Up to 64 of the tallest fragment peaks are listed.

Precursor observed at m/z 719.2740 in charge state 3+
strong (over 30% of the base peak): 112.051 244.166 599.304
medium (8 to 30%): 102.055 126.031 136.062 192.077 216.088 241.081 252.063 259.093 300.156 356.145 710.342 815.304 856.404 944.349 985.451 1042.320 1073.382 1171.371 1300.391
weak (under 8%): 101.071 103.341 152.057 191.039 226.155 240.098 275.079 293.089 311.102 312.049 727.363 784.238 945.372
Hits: {"DKES[+79.9663]EDEEEEEQPEEPK": "confident"}
Mods: phosphorylation on S4; Formula: C83H127N20O45P; Mass error: -0.0 ppm; Share of listed intensity explained: 68%; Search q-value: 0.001; From protein: DEK-C domain-containing protein (A0A913Y948); Organism: Exaiptasia diaphana; Measured neutral mass: 2154.800 Da; Order not shown by the fragments: D1-D6, P13-E15, P16-K17
Assigned peaks: [(101.07, "immonium Q"), (102.06, "immonium E"), (226.16, "y2-H2O"), (241.08, "int EE-H2O"), (244.17, "y2"), (259.09, "int EE"), (300.16, "y5²⁺"), (356.15, "b3-NH3"), (599.30, "y5"), (710.34, "y6-NH3"), (727.36, "y6"), (784.24, "b6"), (815.30, "b7-H3PO4"), (856.40, "y7"), (944.35, "b8-H3PO4"), (985.45, "y8"), (1042.32, "b8"), (1073.38, "b9-H3PO4"), (1171.37, "b9")]

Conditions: This sample is of Exaiptasia diaphana origin. Recorded for this sample: material: whole anemones; extract: TiO2 phosphopeptide enrichment after high pH fractionation. The proteins had been digested by trypsin. Note that fragments of known charge are reported as if singly charged.